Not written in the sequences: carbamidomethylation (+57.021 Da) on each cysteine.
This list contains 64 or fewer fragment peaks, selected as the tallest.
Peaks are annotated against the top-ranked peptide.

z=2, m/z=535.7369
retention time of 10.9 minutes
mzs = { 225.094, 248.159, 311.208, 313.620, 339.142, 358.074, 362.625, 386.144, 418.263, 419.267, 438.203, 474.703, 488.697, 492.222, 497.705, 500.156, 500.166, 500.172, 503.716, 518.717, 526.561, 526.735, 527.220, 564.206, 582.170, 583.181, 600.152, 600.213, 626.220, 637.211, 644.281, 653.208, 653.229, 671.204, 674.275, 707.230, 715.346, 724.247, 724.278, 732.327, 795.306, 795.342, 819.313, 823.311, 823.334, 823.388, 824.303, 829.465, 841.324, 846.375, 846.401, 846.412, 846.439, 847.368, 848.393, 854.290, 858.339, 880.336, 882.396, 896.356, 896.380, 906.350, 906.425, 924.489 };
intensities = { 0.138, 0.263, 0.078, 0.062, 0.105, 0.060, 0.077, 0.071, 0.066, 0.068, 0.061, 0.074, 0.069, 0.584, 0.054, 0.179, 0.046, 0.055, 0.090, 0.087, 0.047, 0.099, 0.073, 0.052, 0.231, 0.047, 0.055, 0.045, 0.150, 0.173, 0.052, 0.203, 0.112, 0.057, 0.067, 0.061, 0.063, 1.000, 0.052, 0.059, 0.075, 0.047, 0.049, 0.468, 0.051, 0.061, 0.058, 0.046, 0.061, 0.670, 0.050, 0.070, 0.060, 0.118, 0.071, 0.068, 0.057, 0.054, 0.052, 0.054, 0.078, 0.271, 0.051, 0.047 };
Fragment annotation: 248.16 y(2) +TK, 418.26 y(4) +AV, 732.33 y(6) +Y(ph)A, 846.38 y(7) +N, 492.22 y(8)^2 +H, 339.14 b(3) +SHN, 582.17 b(4) +Y(ph), 653.21 b(5) +A, 724.25 b(6) +A, 362.63 b(6)^2, 823.31 b(7) +V, 707.23 b(6)-NH3, 906.35 b(8)-H2O, 526.74 precursor-H2O^2, 527.22 precursor-NH3^2, 500.16 internal NY(ph)AA
First choice: SHNY(ph)AAVTK
P(correct): 0.99
Not ruled out: none
Modified residues: phosphorylation on Y4
Chemical formula: C43H68N13O17P
Calculated monoisotopic mass: 1069.4594 Da
Explained intensity: 57%
Cleavages seen: 7 of 8
Protein: BRCA2-interacting transcriptional repressor EMSY (EMSY, Q7Z589)
Position in protein: 297-305
Organism: Homo sapiens

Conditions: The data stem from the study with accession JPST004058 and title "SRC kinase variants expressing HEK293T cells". The sample was prepared from Homo sapiens. Sample details: strain: HEK293T; material: cell lysate; extract: TiO2 phosphopeptide enrichment. Enzymatic digestion was performed using trypsin.